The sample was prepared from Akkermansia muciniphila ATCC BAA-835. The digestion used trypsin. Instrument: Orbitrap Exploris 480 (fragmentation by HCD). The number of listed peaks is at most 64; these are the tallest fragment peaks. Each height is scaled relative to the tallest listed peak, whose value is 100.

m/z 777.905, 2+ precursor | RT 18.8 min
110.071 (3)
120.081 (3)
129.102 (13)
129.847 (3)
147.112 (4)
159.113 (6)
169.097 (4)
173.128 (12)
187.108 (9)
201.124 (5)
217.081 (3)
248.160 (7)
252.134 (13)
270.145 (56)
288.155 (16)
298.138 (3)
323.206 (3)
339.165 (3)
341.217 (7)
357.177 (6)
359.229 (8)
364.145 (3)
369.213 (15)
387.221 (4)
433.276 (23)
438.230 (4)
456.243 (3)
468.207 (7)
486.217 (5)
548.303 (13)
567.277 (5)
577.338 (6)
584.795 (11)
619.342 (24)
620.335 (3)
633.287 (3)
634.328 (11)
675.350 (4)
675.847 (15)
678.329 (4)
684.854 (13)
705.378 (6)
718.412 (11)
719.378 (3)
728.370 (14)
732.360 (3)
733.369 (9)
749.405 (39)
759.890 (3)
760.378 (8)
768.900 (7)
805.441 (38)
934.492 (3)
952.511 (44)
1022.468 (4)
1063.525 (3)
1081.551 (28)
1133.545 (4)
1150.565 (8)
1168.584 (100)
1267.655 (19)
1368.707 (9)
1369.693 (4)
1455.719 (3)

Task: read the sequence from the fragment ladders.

Neutral precursor mass: 1553.795 Da, from m/z 777.905 at charge 2+.

y series, read from the C-terminus, starting from water plus a proton (19.018):
y1 147.112: +128.094 = K
y2 248.160: +101.048 = T
y4 433.276: +185.116 = a gap that could be G + K
y5 548.303: +115.027 = D
y6 619.342: +71.039 = A
y7 718.412: +99.070 = V
y8 805.441: +87.029 = S
y9 952.511: +147.070 = F
y10 1081.551: +129.040 = E
y11 1168.584: +87.033 = S
y12 1267.655: +99.071 = V
y13 1368.707: +101.052 = T
y14 1455.719: +87.012 = S
How far from the last y ion to MH+? 99.08 = V

b series, N-terminal end first, starting from the mass of a proton (1.007):
b2 187.108: +186.101 = a gap that could be S + V
b3 288.155: +101.047 = T
b4 387.221: +99.066 = V

Reading, N- to C-terminus: VSTVSEFSVAD{185.116}TK (unresolved stretches are given as masses).

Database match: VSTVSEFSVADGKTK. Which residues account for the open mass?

185.116: GK, 185.116 by calculation
The whole peptide comes to 1553.794 Da, against 1553.795 measured.

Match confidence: 0.99
What each peak is:
  147.112 y1
  248.160 y2
  433.276 y4
  548.303 y5
  619.342 y6
  718.412 y7
  805.441 y8
  952.511 y9
  1081.551 y10
  1168.584 y11
  584.795 y11(2+)
  1267.655 y12
  634.328 y12(2+)
  1368.707 y13
  684.854 y13(2+)
  1455.719 y14
  728.370 y14(2+)
  187.108 b2
  288.155 b3
  387.221 b4
  129.102 y1-H2O
  359.229 y3-NH3
  934.492 y9-H2O
  1150.565 y11-H2O
  675.847 y13-H2O(2+)
  169.097 b2-H2O
  270.145 b3-H2O
  369.213 b4-H2O
  456.243 b5-H2O
  732.360 b7-H2O
  159.113 a2
  768.900 precursor-H2O(2+)
  173.128 int. TV-CO
  201.124 int. TV
  217.081 int. SE
  120.081 imm(F)